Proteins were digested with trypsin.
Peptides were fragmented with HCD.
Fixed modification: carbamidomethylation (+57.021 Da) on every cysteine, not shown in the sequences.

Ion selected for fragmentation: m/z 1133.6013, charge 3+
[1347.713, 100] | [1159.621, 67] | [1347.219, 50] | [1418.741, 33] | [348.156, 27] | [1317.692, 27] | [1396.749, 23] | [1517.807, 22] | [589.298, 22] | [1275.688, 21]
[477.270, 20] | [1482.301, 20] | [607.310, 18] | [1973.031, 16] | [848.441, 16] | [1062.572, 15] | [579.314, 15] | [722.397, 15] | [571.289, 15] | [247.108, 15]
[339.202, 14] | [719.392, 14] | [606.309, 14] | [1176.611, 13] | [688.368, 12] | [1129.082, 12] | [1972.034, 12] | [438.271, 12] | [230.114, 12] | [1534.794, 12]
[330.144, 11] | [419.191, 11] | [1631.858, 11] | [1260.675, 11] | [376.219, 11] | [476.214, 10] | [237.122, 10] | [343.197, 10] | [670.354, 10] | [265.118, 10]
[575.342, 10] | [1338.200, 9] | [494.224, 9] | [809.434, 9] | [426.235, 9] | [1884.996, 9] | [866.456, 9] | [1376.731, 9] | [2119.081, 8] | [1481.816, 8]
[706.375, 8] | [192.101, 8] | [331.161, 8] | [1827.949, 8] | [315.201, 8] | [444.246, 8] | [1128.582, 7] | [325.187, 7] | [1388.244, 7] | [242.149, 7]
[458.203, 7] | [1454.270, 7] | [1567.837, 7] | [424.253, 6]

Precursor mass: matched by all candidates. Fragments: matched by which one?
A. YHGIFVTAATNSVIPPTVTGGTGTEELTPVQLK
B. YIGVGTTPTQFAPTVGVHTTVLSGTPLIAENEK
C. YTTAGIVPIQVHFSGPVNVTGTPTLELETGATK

C
For the b and y ions, the match counts are 2 for A, 0 for B and 25 for C.

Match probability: 99%
Annotation: [(230.11, "int. TAG"), (237.12, "a2"), (242.15, "int. IQ"), (247.11, "b2-H2O"), (265.12, "b2"), (331.16, "int. TTAG"), (339.20, "int. PIQ"), (343.20, "int. TAGI"), (348.16, "b3-H2O"), (376.22, "y4"), (419.19, "b4-H2O"), (438.27, "int. VPIQ"), (476.21, "b5-H2O"), (477.27, "y5"), (494.22, "b5"), (579.31, "a6"), (589.30, "b6-H2O"), (606.31, "y6"), (607.31, "b6"), (688.37, "b7-H2O"), (706.38, "b7"), (719.39, "y7"), (722.40, "int. PIQVHF"), (848.44, "y8"), (1062.57, "y10"), (1128.58, "y22++"), (1129.08, "y22++ isotope"), (1159.62, "y11"), (1260.68, "y12"), (1317.69, "y13"), (1338.20, "y26-H2O++"), (1347.22, "y26++"), (1347.71, "y26++ isotope"), (1388.24, "b27-H2O++"), (1396.75, "y27++"), (1418.74, "y14"), (1481.82, "y29++"), (1517.81, "y15"), (1567.84, "y31++"), (1631.86, "y16"), (1827.95, "y18"), (1885.00, "y19"), (1972.03, "y20"), (1973.03, "y20 isotope"), (2119.08, "y21")]